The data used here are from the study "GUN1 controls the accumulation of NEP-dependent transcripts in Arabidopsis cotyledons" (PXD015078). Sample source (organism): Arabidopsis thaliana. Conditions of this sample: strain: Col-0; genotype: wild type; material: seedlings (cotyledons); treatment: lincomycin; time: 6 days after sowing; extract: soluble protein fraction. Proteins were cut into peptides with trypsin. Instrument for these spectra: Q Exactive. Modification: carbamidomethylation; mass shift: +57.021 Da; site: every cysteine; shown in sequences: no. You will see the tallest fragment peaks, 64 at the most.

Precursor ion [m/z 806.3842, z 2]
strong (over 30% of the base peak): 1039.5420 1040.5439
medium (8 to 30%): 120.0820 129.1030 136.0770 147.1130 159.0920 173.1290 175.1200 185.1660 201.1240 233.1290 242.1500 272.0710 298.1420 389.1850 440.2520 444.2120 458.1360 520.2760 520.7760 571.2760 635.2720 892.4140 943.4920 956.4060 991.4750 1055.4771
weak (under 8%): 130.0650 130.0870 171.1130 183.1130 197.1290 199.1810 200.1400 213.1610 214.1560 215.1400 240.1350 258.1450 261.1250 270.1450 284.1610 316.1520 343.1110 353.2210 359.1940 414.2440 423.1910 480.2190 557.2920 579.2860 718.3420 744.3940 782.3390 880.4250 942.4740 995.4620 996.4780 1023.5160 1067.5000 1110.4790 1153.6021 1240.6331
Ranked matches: {"DSIQIVSSFPDM[+15.9949]EK": 0.99}
Chemical formula: C69H110N16O26S; Calculated monoisotopic mass: 1610.7498 Da; Precursor mass error: +2.5 ppm; Explained intensity: 26%; Precursor neutral mass: 1610.754 Da; Residues the ladder does not order: D1-I3, P10-D11, M12-E13
Peaks accounted for:
147.1130 → y1 +K
423.1910 → y3 +M[+15.9949]E
635.2720 → y5 +PD
782.3390 → y6 +F
956.4060 → y8 +SS
1055.4771 → y9 +V
316.1520 → b3 +DSI
444.2120 → b4 +Q
557.2920 → b5 +I
129.1030 → y1-18
130.0870 → y1-17
258.1450 → y2-18
359.1940 → y3-64
571.2760 → y5-64
718.3420 → y6-64
991.4750 → y9-64
298.1420 → b3-18
120.0820 → imm. F